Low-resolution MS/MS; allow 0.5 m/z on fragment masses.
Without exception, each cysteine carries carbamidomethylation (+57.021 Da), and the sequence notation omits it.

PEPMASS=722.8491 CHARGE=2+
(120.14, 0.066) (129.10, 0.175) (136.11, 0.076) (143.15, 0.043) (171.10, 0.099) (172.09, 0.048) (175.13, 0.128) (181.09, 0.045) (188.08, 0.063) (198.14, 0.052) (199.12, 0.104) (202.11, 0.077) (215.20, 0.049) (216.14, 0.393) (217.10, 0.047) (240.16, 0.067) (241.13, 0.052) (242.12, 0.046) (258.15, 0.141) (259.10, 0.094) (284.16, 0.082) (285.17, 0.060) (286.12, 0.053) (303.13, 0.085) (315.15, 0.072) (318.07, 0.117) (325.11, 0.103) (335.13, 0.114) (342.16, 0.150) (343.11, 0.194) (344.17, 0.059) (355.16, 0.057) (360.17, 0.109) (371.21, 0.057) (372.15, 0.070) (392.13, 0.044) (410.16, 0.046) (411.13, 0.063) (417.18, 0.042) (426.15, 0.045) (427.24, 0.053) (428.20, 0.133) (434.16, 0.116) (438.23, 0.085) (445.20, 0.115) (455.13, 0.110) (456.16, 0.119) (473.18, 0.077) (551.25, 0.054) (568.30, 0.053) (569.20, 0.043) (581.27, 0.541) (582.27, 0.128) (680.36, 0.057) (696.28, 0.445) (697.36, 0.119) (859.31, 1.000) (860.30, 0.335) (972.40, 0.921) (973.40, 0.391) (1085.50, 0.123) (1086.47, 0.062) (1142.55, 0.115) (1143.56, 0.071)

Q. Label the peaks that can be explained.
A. 175.13 [y1 +R]; 335.13 [y2 +C]; 434.16 [y3 +V]; 581.27 [y4 +F]; 696.28 [y5 +D]; 859.31 [y6 +Y]; 972.40 [y7 +L]; 1085.50 [y8 +L]; 1142.55 [y9 +G]; 216.14 [b2 +TN]; 303.13 [b3 +S]; 360.17 [b4 +G]; 473.18 [b5 +L]; 318.07 [y2-NH3]; 417.18 [y3-NH3]; 198.14 [b2-H2O]; 199.12 [b2-NH3]; 342.16 [b4-H2O]; 343.11 [b4-NH3]; 455.13 [b5-H2O]; 456.16 [b5-NH3]; 568.30 [b6-H2O]; 188.08 [a2]; 445.20 [a5]; 120.14 [immonium F]; 136.11 [immonium Y]; 582.27 [y4 isotope]; 697.36 [y5 isotope]; 860.30 [y6 isotope]; 973.40 [y7 isotope]; 1086.47 [y8 isotope]; 1143.56 [y9 isotope]

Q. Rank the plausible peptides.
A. TNSGLLYDFVCR
Chance of being right: 99%

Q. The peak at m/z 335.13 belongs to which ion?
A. The peak at m/z 335.13 is y2: the last 2 residues (CR), charge 1+.

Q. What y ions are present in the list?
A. y1, y2, y3, y4, y5, y6, y7, y8 and y9.

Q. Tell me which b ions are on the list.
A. b2, b3, b4 and b5.

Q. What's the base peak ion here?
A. At m/z 859.31: y6, corresponding to the last 6 residues (YDFVCR), charge 1+.